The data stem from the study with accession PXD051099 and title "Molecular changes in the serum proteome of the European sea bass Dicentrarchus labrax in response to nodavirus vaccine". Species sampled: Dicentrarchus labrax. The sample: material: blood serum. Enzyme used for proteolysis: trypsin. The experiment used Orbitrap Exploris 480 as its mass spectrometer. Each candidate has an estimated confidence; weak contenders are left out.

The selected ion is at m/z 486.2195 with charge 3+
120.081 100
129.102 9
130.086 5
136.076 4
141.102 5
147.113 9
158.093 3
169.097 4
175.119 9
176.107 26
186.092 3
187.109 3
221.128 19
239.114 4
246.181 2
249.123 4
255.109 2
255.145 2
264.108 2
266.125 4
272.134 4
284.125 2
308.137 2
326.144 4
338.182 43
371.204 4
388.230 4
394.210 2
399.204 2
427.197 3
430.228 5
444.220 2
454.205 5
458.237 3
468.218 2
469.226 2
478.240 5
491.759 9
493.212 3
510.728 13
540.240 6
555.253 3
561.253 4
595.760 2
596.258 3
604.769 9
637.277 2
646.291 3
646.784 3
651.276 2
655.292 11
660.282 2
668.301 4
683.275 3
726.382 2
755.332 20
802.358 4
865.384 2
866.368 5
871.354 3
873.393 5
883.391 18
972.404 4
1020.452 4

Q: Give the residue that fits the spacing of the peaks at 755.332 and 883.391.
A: The separation is 128.059, consistent with glutamine (Q) at residue mass 128.059.

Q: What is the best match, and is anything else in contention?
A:
  FTSTHQSQSDYR (confident, 99%)

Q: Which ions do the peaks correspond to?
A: 120.081 is imm F | 136.076 is imm Y | 158.093 is y1-17 | 175.119 is y1 | 221.128 is a2 | 239.114 is int TH | 249.123 is b2 | 266.125 is int HQ | 326.144 is y5-17^2 | 338.182 is y2 | 427.197 is int TSTH | 454.205 is int STHQ | 510.728 is y8^2 | 540.240 is y4 | 561.253 is y9^2 | 595.760 is y10-18^2 | 596.258 is y10-17^2 | 604.769 is y10^2 | 646.291 is y11-18^2 | 646.784 is y11-17^2 | 651.276 is y5-17 | 655.292 is y11^2 | 668.301 is y5 | 755.332 is y6 | 865.384 is y7-18 | 866.368 is y7-17 | 883.391 is y7 | 1020.452 is y8

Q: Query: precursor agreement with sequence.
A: The mass error is -0.8 ppm, as the calculated m/z is 486.2199.

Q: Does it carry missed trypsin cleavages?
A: None present.